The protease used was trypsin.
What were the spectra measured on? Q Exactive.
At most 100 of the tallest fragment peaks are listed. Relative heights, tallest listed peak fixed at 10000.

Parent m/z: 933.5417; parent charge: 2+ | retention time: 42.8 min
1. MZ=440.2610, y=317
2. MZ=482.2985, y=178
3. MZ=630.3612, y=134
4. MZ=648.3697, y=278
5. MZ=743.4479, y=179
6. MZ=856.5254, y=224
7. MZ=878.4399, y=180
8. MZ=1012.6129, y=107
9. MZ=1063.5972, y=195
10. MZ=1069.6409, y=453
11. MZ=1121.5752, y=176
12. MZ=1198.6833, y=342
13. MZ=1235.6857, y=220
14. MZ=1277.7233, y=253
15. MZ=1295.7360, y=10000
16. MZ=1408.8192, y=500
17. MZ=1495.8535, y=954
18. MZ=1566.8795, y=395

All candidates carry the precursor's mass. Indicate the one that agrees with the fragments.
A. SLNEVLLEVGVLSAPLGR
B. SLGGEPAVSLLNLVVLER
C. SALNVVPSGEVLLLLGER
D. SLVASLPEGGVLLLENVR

Answer D: SLVASLPEGGVLLLENVR. Matched b and y ions per candidate: 0 for A, 0 for B, 0 for C and 11 for D.

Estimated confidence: 0.99
Marked peaks: y5 at 630.36, y12(2+) at 648.37, y6 at 743.45, y7 at 856.53, y9 at 1012.61, y10 at 1069.64, y11 at 1198.68, y12-18 at 1277.72, y12 at 1295.74, y13 at 1408.82, y14 at 1495.85, y15 at 1566.88